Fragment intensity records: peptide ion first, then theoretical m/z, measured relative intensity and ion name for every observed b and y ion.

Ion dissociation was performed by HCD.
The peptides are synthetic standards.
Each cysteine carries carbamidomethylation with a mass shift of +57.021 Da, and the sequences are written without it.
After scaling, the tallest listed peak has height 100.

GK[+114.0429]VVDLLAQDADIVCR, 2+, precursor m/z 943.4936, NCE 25
-----
1. 1711.868 [2] <b(15)>
2. 1586.821 [19] <y(14)>
3. 1551.838 [5] <b(14)>
4. 1487.752 [39] <y(13)>
5. 1452.769 [9] <b(13)>
6. 1388.684 [51] <y(12)>
7. 1339.685 [6] <b(12)>
8. 1273.657 [28] <y(11)>
9. 1224.658 [4] <b(11)>
10. 1160.573 [59] <y(10)>
11. 1153.621 [8] <b(10)>
12. 1047.489 [100] <y(9)>
13. 1038.594 [15] <b(9)>
14. 976.452 [45] <y(8)>
15. 914.983 [6] <y(15)^2>
16. 910.536 [26] <b(8)>
17. 848.393 [33] <y(7)>
18. 839.499 [53] <b(7)>
19. 733.366 [18] <y(6)>
20. 726.414 [33] <b(6)>
21. 662.329 [9] <y(5)>
22. 613.330 [17] <b(5)>
23. 547.302 [12] <y(4)>
24. 498.303 [31] <b(4)>
25. 434.218 [20] <y(3)>
26. 399.235 [35] <b(3)>
27. 335.150 [15] <y(2)>
28. 300.167 [16] <b(2)>
29. 175.119 [5] <y(1)>
-----

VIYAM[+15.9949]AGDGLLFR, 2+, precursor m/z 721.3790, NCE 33
-----
1. 1229.598 [40] <y(11)>
2. 1066.535 [39] <y(10)>
3. 995.498 [43] <y(9)>
4. 848.462 [100] <y(8)>
5. 777.425 [85] <y(7)>
6. 720.404 [17] <y(6)>
7. 671.845 [1] <y(12)^2>
8. 615.303 [9] <y(11)^2>
9. 605.377 [71] <y(5)>
10. 594.296 [2] <b(5)>
11. 548.355 [4] <y(4)>
12. 533.771 [7] <y(10)^2>
13. 498.253 [21] <y(9)^2>
14. 447.260 [12] <b(4)>
15. 435.271 [16] <y(3)>
16. 376.223 [27] <b(3)>
17. 322.187 [18] <y(2)>
18. 213.160 [78] <b(2)>
19. 175.119 [20] <y(1)>
-----

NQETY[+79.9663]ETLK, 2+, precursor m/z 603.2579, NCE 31
-----
1. 963.407 [22] <y(7)>
2. 834.365 [100] <y(6)>
3. 733.317 [25] <y(5)>
4. 490.287 [12] <y(4)>
5. 372.151 [13] <b(3)>
6. 361.245 [12] <y(3)>
7. 260.197 [6] <y(2)>
8. 243.109 [36] <b(2)>
9. 147.113 [36] <y(1)>
-----

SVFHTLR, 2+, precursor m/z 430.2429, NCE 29
-----
1. 772.446 [2] <y(6)>
2. 673.378 [100] <y(5)>
3. 572.283 [1] <b(5)>
4. 526.310 [60] <y(4)>
5. 471.235 [1] <b(4)>
6. 389.251 [46] <y(3)>
7. 386.727 [8] <y(6)^2>
8. 337.193 [54] <y(5)^2>
9. 334.176 [2] <b(3)>
10. 288.203 [7] <y(2)>
11. 263.658 [51] <y(4)^2>
12. 187.108 [26] <b(2)>
13. 175.119 [14] <y(1)>
-----

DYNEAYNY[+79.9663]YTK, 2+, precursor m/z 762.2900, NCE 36
-----
1. 1245.482 [12] <y(9)>
2. 1131.439 [9] <y(8)>
3. 1002.397 [73] <y(7)>
4. 931.360 [100] <y(6)>
5. 768.296 [79] <y(5)>
6. 654.253 [62] <y(4)>
7. 522.183 [14] <b(4)>
8. 466.184 [4] <y(6)^2>
9. 411.224 [55] <y(3)>
10. 393.140 [29] <b(3)>
11. 279.098 [57] <b(2)>
12. 248.160 [43] <y(2)>
13. 147.113 [28] <y(1)>
-----

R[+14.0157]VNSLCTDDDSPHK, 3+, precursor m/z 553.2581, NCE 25
-----
1. 1074.416 [51] <y(9)>
2. 914.385 [70] <y(8)>
3. 813.337 [41] <y(7)>
4. 756.331 [7] <b(13)^2>
5. 744.382 [29] <b(6)>
6. 698.310 [26] <y(6)>
7. 584.352 [100] <b(5)>
8. 583.283 [14] <y(5)>
9. 537.711 [25] <y(9)^2>
10. 471.267 [80] <b(4)>
11. 468.257 [6] <y(4)>
12. 457.696 [24] <y(8)^2>
13. 384.235 [7] <b(3)>
14. 381.224 [7] <y(3)>
15. 372.695 [5] <b(6)^2>
16. 292.679 [20] <b(5)^2>
17. 284.172 [5] <y(2)>
18. 234.632 [4] <y(4)^2>
19. 147.113 [8] <y(1)>
-----

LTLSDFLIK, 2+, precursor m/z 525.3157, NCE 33
-----
1. 936.540 [50] <y(8)>
2. 835.492 [100] <y(7)>
3. 790.435 [3] <b(7)>
4. 722.408 [68] <y(6)>
5. 677.350 [5] <b(6)>
6. 635.376 [12] <y(5)>
7. 530.282 [1] <b(5)>
8. 520.349 [20] <y(4)>
9. 418.250 [2] <y(7)^2>
10. 373.281 [11] <y(3)>
11. 260.197 [18] <y(2)>
12. 215.139 [56] <b(2)>
13. 147.113 [14] <y(1)>
-----

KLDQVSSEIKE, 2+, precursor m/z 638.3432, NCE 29
-----
1. 1147.584 [18] <y(10)>
2. 1034.500 [29] <y(9)>
3. 1000.531 [100] <b(9)>
4. 919.473 [11] <y(8)>
5. 887.447 [67] <b(8)>
6. 791.415 [11] <y(7)>
7. 758.404 [7] <b(7)>
8. 692.346 [22] <y(6)>
9. 671.372 [9] <b(6)>
10. 605.314 [7] <y(5)>
11. 584.340 [18] <b(5)>
12. 518.282 [2] <y(4)>
13. 485.272 [4] <b(4)>
14. 389.239 [29] <y(3)>
15. 357.213 [18] <b(3)>
16. 276.155 [89] <y(2)>
17. 242.186 [29] <b(2)>
18. 148.060 [9] <y(1)>
-----

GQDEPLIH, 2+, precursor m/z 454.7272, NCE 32
-----
1. 723.367 [22] <y(6)>
2. 608.340 [7] <y(5)>
3. 479.298 [64] <y(4)>
4. 382.245 [10] <y(3)>
5. 301.114 [11] <b(3)>
6. 269.161 [47] <y(2)>
7. 240.152 [11] <y(4)^2>
8. 186.087 [38] <b(2)>
9. 156.077 [100] <y(1)>
-----

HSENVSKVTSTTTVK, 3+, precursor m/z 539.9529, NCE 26
-----
1. 1051.599 [5] <y(10)>
2. 964.567 [10] <y(9)>
3. 881.448 [1] <b(8)>
4. 836.472 [59] <y(8)>
5. 782.379 [23] <b(7)>
6. 740.896 [50] <y(14)^2>
7. 737.404 [100] <y(7)>
8. 736.373 [2] <b(14)^2>
9. 697.380 [15] <y(13)^2>
10. 686.839 [6] <b(13)^2>
11. 654.284 [46] <b(6)>
12. 632.859 [6] <y(12)^2>
13. 567.252 [40] <b(5)>
14. 549.324 [6] <y(5)>
15. 535.267 [4] <b(10)^2>
16. 526.303 [10] <y(10)^2>
17. 491.751 [14] <b(9)^2>
18. 468.184 [12] <b(4)>
19. 448.277 [2] <y(4)>
20. 441.227 [50] <b(8)^2>
21. 418.740 [8] <y(8)^2>
22. 391.693 [6] <b(7)^2>
23. 354.141 [4] <b(3)>
24. 347.229 [2] <y(3)>
25. 327.646 [5] <b(6)^2>
26. 275.166 [2] <y(5)^2>
27. 246.181 [7] <y(2)>
28. 225.098 [11] <b(2)>
29. 147.113 [15] <y(1)>
-----